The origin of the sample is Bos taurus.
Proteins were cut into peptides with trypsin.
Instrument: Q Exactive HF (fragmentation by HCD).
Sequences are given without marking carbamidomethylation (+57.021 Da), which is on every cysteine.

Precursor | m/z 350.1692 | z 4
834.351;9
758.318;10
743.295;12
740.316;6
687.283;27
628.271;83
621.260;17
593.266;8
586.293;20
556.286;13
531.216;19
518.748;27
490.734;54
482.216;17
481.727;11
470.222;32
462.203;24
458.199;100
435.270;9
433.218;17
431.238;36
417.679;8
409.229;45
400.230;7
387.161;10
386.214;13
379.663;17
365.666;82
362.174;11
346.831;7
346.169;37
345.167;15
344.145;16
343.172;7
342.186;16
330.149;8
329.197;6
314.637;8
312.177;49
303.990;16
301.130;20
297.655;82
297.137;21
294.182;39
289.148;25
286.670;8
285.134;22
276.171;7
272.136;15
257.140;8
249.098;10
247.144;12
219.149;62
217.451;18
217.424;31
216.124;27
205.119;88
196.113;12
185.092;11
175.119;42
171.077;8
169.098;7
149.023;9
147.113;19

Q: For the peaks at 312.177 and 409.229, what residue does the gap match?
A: Measured gap 97.052 versus residue mass 97.053: a match to proline (P).

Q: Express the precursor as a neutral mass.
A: First m/z − 1.00728, then × 4: 1396.648 Da.

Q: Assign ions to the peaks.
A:
y(1)+ 175.12
y(2)+ 312.18
y(3)+ 409.23
y(3)++ 205.12
y(8)++ 470.22
y(9)++ 518.75
y(9)+++ 346.17
b(2)+ 247.14
b(3)+ 362.17
a(2)+ 219.15
int. DRD 387.16
int. PGSDRD 628.27

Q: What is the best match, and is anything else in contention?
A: FVDPGSDRDPHR
Match confidence: almost certain